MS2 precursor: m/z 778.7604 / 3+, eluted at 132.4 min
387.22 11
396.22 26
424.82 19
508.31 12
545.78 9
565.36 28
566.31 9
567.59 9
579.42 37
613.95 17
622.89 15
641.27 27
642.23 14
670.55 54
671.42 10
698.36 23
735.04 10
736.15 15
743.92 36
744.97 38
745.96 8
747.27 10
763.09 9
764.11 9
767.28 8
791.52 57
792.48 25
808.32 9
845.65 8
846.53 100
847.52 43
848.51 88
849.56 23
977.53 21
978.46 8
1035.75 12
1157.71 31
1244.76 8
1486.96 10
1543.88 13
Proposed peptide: (+304.21)-VDVEVPDVSLEGPE(+57.02)GK(+304.21)
How sure: 0.70
Also possible: another sequence or form (confidence 0.30)
Fragment ions:
y2: 508.31
y4: 791.52
y4++: 396.22
y5: 848.51
y5++: 424.82
y6: 977.53
y7++: 545.78
y11++: 744.97
b5: 846.53
b8: 1157.71
b8++: 579.42
b9: 1244.76
b9++: 622.89
b11: 1486.96
b11++: 743.92
b12: 1543.88
y11-H2O++: 736.15
b9-H2O++: 613.95
b10-H2O++: 670.55
b11-H2O++: 735.04
y4 13C: 792.48
b5 13C: 847.52
y5 13C: 849.56
y6 13C: 978.46

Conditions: Sample origin: Homo sapiens. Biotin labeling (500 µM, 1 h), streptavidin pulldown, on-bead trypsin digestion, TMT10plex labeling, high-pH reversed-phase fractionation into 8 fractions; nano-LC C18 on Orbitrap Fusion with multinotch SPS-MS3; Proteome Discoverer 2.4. Sample details: strain: HEK293A; material: cells; extract: streptavidin pulldown of biotinylated proteins; multiplexed conditions: Galphaq(Q209L)-TurboID, Galphaq(wild type)-TurboID, TurboID-CaaX control. Proteins were proteolysed with trypsin. Run on Orbitrap Fusion, fragmented with CID. Low-resolution MS/MS; allow 0.5 m/z on fragment masses.